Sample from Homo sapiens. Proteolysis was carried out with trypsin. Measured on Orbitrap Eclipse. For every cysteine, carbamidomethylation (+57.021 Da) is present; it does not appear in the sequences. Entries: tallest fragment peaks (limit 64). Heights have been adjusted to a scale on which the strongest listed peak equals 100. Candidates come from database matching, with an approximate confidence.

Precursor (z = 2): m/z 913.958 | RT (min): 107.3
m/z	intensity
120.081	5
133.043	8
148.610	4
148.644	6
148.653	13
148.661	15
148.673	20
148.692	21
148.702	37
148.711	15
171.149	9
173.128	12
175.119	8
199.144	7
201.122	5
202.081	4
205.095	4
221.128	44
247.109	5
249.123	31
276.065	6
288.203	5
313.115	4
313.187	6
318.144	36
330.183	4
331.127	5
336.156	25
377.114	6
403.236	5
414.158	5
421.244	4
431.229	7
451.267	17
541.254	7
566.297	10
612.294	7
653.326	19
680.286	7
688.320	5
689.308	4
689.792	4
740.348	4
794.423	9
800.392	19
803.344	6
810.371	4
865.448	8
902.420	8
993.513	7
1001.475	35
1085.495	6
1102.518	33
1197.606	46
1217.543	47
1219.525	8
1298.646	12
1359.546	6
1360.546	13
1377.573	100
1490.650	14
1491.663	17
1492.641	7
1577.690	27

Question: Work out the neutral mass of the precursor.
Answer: 1825.901 Da, where the mass equals 2 times (m/z − 1.00728).

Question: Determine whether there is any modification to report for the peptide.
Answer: No, none to report.

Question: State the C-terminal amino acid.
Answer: That is tryptophan (W).

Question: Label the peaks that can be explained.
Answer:
- imm(F), 120.08
- a2, 171.15
- b2, 199.14
- y1, 205.10
- b3, 313.19
- y4, 541.25
- b6-H2O, 612.29
- y5, 688.32
- y6, 803.34
- y7, 902.42
- y8, 1001.48
- y10, 1197.61
- y11, 1298.65

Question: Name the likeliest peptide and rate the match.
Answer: VVNSETPVVVDFHAQW (0.99)

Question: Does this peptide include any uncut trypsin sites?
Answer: None present.

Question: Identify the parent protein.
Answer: Thioredoxin, mitochondrial (TXN2, Q99757), residues 74 to 89.

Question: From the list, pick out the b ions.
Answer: b2 and b3.